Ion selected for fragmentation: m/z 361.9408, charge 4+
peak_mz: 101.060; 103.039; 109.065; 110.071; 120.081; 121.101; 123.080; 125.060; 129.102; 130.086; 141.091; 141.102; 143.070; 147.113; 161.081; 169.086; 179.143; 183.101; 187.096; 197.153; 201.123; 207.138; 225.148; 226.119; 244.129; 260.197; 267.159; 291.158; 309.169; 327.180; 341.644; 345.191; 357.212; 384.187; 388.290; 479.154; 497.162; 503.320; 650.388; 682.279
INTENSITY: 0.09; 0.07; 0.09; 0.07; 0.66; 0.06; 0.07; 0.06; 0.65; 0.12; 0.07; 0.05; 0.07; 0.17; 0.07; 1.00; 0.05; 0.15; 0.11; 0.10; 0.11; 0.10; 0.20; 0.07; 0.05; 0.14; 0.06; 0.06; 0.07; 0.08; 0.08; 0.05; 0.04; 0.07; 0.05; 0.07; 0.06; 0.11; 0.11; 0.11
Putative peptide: GKEHDDIFDKLK (secure, 99%)
PTMs: none; Elemental formula: C64H101N17O21; Theoretical neutral mass: 1443.7358 Da; Precursor error: -1.2 ppm; Explained intensity: 43%; Backbone bonds with an ion: 6 of 11; Order not fixed by the main ion series: G1-D6
Ion assignments: 110.071 is immonium H, 120.081 is immonium F, 129.102 is y1-H2O, 130.086 is y1-NH3, 147.113 is y1, 260.197 is y2, 341.644 is b6++, 357.212 is int. DKL, 388.290 is y3, 497.162 is int. EHDD, 503.320 is y4, 650.388 is y5, 682.279 is b6

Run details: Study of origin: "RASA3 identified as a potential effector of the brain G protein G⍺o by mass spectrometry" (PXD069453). The sample comes from Mus musculus. Recorded for this sample: material: whole brain lysate immunoprecipitate; treatment: anti-Gαo IP, GDP; dose: 100 µM nucleotide; extract: gel plug in-gel tryptic digest. Digestion protease: trypsin. Acquired on Q Exactive Plus with HCD.